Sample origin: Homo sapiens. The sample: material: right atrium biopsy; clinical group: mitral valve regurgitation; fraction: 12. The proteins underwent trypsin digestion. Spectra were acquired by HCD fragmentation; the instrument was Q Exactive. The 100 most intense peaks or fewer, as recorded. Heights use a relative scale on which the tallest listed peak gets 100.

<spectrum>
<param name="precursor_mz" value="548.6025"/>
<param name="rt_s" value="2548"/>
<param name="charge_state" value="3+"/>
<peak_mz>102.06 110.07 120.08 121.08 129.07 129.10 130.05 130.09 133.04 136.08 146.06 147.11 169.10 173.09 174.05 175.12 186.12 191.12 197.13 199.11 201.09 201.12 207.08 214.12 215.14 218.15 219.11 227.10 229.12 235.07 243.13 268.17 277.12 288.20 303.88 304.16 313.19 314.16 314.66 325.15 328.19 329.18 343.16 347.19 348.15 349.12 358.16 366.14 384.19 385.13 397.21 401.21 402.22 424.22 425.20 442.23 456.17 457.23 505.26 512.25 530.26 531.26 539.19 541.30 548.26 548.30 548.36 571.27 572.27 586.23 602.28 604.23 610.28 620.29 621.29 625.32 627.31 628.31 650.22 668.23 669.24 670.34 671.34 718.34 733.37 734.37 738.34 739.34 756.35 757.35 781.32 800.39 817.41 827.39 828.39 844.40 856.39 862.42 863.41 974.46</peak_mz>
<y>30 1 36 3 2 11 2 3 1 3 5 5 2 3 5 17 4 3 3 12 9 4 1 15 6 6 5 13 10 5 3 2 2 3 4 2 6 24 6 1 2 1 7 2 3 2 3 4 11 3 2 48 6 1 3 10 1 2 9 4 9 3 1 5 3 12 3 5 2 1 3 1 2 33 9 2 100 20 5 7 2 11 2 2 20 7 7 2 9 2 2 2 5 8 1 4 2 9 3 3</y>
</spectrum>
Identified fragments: 175.12: y1 +R; 304.16: y2 +E; 401.21: y3 +P; 530.26: y4 +E; 627.31: y5 +P; 314.16: y5^2; 756.35: y6 +E; 827.39: y7 +A; 974.46: y8 +F; 214.12: b2 +VN; 313.19: b3 +V; 442.23: b4 +E; 541.30: b5 +V; 670.34: b6 +E; 817.41: b7 +F; 384.19: y3-NH3; 512.25: y4-H2O; 610.28: y5-NH3; 738.34: y6-H2O; 424.22: b4-H2O; 425.20: b4-NH3; 186.12: a2; 173.09: internal-AE-CO; 191.12: internal-FA-CO; 199.11: internal-EP-CO; 201.09: internal-AE; 201.12: internal-VE-CO; 219.11: internal-FA; 227.10: internal-EP; 229.12: internal-VE; 277.12: internal-EF; 325.15: internal-NVE-H2O; 328.19: internal-VEV; 343.16: internal-NVE; 348.15: internal-EFA; 358.16: internal-EVE; 457.23: internal-VEVE; 102.06: immonium E; 120.08: immonium F; 121.08: immonium F isotope; 314.66: y5^2 isotope; 402.22: y3 isotope; 531.26: y4 isotope; 628.31: y5 isotope; 671.34: b6 isotope; 739.34: y6-H2O isotope; 757.35: y6 isotope; 828.39: y7 isotope
What it could be:
1. VNVEVEFAEPEPER | almost certain, 99%
Theoretical neutral mass: 1642.7839 Da | Error: +1.1 ppm | Matched intensity: 67% | Backbone bonds with an ion: 12 of 13 | Source protein: Titin (TTN, Q8WZ42) | Protein positions: 1645-1658 | Taxon: Homo sapiens | Order taken from the database: V1-N2